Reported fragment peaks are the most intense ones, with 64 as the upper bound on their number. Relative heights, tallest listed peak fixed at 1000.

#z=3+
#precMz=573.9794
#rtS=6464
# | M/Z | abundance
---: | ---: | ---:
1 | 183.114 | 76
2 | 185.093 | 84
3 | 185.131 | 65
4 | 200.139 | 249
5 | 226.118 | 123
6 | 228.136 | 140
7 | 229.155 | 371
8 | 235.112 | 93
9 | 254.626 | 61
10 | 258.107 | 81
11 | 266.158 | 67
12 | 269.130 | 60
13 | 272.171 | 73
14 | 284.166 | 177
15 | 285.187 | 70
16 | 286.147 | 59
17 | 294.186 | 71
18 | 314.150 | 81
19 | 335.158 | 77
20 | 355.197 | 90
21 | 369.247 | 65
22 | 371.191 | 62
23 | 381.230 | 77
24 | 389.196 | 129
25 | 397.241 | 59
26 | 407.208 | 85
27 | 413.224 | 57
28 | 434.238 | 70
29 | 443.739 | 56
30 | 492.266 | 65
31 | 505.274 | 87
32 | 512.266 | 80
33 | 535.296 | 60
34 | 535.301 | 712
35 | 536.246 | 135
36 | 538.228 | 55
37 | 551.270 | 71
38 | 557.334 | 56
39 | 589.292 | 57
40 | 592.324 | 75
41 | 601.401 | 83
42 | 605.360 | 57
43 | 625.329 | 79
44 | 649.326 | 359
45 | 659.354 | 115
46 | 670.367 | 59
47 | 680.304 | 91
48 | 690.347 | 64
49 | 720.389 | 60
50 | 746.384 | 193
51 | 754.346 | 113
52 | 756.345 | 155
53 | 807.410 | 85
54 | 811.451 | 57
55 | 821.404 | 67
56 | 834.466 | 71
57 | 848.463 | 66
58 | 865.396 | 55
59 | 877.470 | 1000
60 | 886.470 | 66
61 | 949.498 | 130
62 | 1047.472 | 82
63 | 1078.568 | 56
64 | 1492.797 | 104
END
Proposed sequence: NIFPSVLDWIPGPHK (0.70)
Observed mass: 1718.916 Da
Peak identities:
a2	200.139
b2	228.136
y3	381.230
int. PGPH	389.196
y5	535.301
y7	834.466
b8	886.470
y8	949.498
y13	1492.797

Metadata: Organism: Mus musculus. Enzymatic digestion was performed using trypsin. The experiment used impact II as its mass spectrometer.